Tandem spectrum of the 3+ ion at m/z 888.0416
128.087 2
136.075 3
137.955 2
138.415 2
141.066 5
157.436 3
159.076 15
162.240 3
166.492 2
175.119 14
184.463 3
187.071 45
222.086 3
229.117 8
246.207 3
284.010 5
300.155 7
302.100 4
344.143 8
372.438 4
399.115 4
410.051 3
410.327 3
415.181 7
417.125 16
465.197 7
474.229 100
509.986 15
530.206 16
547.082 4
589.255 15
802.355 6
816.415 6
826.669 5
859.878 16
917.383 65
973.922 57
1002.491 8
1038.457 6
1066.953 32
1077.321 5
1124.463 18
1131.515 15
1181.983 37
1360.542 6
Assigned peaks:
175.12 y1
474.23 y4
589.26 y5
816.42 y7
1002.49 y9
1131.52 y10
802.36 y14(2+)
859.88 y15(2+)
917.38 y16(2+)
973.92 y17(2+)
1038.46 y18(2+)
1066.95 y19(2+)
1124.46 y20(2+)
1181.98 y21(2+)
187.07 b2
300.16 b3
415.18 b4
530.21 b5
159.08 a2
229.12 int(ID)
302.10 int(DGE)
344.14 int(IDD)
417.13 int(DDGE)
Sequences that fit:
1. GEIDDGEIDDDDLEEGEVKDPSDR, 99%
Modified residues: none; Monoisotopic mass: 2661.1049 Da; Precursor mass error: -0.7 ppm; Bond coverage: 15 of 23; Precursor neutral mass: 2661.103 Da; Residues whose order the peaks leave open: G1-E2, D11-E14, G16-E17, V18-K19, P21-D23

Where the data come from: The sample was sourced from Homo sapiens. Spectra were acquired by HCD fragmentation.